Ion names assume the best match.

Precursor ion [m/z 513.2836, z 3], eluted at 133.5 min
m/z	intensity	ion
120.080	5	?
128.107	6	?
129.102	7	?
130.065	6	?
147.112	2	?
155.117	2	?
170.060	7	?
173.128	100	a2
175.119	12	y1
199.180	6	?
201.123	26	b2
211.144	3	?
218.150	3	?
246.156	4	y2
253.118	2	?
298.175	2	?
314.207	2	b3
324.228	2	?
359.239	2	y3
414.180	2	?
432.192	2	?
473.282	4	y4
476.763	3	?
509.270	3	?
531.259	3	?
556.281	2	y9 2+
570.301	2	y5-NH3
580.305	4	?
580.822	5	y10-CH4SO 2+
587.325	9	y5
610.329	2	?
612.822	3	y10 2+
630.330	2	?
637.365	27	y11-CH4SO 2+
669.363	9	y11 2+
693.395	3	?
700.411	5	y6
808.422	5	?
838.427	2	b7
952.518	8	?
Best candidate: TVLIM(ox)ELINNIAR plus a sodium ion in place of a proton (+21.982 Da), site not determined (90%)

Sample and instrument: Viral lysates: SDS lysis, SDS-PAGE and in-gel trypsin digestion, 60 min gradient. Cells: SDS lysis, bead beating and sonication, S-Trap in-solution trypsin digestion, 120 min gradient. Nano-LC-MS/MS on Q Exactive Plus or HF, positive mode, data-dependent HCD. The sample: method: Q Exactive HF. The enzyme used for digestion was trypsin. Which fragmentation method? HCD.